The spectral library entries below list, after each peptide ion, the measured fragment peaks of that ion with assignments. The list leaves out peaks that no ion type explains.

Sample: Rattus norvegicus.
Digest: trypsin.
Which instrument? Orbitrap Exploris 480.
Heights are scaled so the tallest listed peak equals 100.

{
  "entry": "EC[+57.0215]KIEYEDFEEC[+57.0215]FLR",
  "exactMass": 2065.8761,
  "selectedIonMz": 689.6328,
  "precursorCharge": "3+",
  "peaks": [[120.081,100,"imm. F"],[133.043,11,"imm. C(cam)"],[136.076,48,"imm. Y"],[175.119,36,"y1"],[288.203,13,"y2"],[435.272,12,"y3"],[513.250,12,"b4-18"],[595.301,36,"y4"],[642.291,15,"b5-18"],[724.345,60,"y5"],[853.387,42,"y6"],[1000.452,16,"y7"],[1115.483,17,"y8"]]
}
Estimated confidence: 99%

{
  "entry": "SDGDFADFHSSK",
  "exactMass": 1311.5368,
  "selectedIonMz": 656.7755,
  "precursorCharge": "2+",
  "peaks": [[120.081,42,"imm. F"],[129.102,100,"y1-18"],[147.113,38,"y1"],[175.071,21,"a2"],[203.066,31,"b2"],[321.177,14,"y3"],[375.115,12,"b4"],[458.235,12,"y4"],[605.304,15,"y5"],[720.328,14,"y6"],[791.368,31,"y7"],[938.436,21,"y8"],[1110.482,13,"y10"]]
}
Estimated confidence: 99%